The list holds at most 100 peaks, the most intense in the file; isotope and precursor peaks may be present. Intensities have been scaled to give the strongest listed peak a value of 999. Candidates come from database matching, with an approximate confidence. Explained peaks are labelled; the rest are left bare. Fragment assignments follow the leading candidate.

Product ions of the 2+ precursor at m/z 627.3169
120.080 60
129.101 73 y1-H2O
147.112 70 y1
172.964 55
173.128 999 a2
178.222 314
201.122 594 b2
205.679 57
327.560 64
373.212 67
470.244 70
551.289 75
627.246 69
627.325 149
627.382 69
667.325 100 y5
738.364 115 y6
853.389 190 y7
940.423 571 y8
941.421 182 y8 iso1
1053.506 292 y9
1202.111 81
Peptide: SLLSDAYEEVK
Conf.: 99%
Calculated monoisotopic mass: 1252.6187 Da
Precursor mass error: +0.4 ppm
Matched intensity: 74%
Backbone bonds with an ion: 6 of 10
Measured neutral mass: 1252.619 Da

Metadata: Protease: trypsin. Acquisition details: instrument Orbitrap Fusion Lumos, fragmentation HCD.